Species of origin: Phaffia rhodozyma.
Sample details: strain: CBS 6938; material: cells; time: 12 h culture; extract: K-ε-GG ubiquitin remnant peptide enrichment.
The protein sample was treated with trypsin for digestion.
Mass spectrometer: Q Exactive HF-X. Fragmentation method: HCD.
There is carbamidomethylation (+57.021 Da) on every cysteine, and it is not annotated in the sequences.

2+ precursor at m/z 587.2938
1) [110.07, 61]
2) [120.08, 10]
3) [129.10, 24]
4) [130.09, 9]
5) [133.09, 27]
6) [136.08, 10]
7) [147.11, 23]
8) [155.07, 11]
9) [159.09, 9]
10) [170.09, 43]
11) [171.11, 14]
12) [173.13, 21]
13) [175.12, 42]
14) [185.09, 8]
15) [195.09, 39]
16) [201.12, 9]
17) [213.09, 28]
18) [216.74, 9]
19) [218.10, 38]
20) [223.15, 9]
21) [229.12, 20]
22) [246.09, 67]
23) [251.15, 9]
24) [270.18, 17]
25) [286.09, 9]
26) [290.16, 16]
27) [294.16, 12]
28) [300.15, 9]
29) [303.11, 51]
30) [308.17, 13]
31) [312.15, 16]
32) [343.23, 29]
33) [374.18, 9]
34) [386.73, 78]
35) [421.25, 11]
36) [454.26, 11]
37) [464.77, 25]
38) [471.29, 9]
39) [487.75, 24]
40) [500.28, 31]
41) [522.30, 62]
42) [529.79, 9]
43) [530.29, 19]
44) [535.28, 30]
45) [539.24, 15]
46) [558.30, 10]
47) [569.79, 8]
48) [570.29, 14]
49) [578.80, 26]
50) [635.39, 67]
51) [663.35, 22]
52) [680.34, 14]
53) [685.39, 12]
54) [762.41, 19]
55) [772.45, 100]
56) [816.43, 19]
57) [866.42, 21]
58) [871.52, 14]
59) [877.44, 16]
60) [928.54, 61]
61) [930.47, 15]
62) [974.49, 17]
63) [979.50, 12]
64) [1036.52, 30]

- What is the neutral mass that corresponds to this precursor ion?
  1172.573 Da, from (m/z − 1.00728) × 2.

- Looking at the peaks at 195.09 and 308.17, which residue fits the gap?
  The distance between the peaks is 113.08, which fits the residue mass of leucine or isoleucine (L/I), 113.08.

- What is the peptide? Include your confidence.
  HGLWAFGTER 99%

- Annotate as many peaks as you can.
  y1 = 175.12 | y6 = 680.34 | y7 = 866.42 | y8 = 979.50 | y9 = 1036.52 | b2 = 195.09 | b3 = 308.17 | b3-H2O = 290.16 | H immonium = 110.07 | F immonium = 120.08 | W immonium = 159.09